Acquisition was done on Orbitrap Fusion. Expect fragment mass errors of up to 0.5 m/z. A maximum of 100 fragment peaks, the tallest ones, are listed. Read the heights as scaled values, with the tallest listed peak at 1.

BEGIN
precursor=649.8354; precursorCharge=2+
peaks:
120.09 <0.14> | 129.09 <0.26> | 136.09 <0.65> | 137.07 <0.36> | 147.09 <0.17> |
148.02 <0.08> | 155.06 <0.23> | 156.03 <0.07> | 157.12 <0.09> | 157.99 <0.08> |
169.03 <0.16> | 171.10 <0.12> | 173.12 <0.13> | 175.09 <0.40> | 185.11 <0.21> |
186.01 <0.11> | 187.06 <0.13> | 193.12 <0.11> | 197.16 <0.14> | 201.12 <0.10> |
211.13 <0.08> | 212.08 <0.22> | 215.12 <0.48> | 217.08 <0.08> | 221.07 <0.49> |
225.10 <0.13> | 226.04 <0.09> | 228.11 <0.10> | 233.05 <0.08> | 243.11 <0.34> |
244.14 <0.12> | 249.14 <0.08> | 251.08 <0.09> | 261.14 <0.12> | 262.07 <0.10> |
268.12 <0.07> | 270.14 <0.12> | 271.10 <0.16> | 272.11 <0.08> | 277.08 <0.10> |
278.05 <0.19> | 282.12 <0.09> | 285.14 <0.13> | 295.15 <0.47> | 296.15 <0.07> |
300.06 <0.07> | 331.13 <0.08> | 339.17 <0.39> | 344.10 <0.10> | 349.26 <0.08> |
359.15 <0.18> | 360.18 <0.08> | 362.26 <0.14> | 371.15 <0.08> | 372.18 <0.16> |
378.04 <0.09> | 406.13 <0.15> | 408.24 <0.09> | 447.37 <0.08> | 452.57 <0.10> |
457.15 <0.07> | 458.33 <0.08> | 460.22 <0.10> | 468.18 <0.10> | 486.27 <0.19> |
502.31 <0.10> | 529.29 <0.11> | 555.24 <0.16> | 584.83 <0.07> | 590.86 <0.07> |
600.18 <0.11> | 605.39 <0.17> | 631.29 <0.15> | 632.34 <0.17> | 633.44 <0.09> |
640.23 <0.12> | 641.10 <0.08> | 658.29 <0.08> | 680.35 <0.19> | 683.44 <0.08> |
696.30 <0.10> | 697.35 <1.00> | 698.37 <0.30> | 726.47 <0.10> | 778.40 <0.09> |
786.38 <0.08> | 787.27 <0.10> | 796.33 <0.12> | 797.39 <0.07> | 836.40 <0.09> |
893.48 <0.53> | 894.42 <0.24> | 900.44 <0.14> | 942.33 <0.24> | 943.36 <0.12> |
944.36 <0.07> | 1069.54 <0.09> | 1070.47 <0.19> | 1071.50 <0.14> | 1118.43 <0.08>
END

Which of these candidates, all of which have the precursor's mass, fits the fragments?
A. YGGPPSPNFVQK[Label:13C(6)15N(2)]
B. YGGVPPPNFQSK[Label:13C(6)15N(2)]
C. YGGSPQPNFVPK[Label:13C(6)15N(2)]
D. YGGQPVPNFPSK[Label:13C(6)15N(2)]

Chosen: D (YGGQPVPNFPSK[Label:13C(6)15N(2)]). Matches among the b and y ions: 5 for A, 4 for B, 4 for C and 12 for D.

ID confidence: 99%
Fragment assignments:
y6 697.35
y8 893.48
b2 221.07
y3 339.17
y6 isotope 698.37
y8 isotope 894.42
b9-H2O 942.33
y1 155.06
y6-NH3 680.35
y4 486.27
b3 278.05
b4 406.13
immonium F 120.09
y2-NH3 225.10
y7 or b8-NH3 796.33
a2 193.12
y5 600.18
y7-H2O 778.40
y6++ 349.26
y8++ 447.37